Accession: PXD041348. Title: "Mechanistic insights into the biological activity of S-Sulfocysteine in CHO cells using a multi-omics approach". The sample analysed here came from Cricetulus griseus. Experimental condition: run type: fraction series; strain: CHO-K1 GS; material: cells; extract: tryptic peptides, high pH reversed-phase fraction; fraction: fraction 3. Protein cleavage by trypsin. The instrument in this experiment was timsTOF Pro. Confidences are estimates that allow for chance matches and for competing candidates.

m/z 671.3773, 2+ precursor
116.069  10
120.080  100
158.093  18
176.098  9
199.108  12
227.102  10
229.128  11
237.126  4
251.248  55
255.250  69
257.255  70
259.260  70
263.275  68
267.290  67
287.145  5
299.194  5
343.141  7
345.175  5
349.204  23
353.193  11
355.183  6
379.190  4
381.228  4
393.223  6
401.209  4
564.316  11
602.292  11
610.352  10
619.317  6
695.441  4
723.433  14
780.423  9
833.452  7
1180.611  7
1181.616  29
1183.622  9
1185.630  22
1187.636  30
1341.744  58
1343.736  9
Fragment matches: 393.22 is y3 +AFR, 619.32 is y5 +PE, 833.45 is y7 +TI, 610.35 is b3 +(tmtpro)-GFT, 723.43 is b4 +I, 158.09 is y1-NH3, 602.29 is y5-NH3, 695.44 is a4, 1341.74 is parent, 120.08 is immonium F
Call: (tmtpro)-GFTIPEAFR
Confidence: 98%
PTMs: a TMTpro tag on the N-terminus
Calculated monoisotopic mass: 1340.7413 Da
Backbone bonds with an ion: 4 of 8
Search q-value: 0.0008
Precursor neutral mass: 1340.740 Da
Stretches of unproven order: G1-F2, P5-E6, A7-R9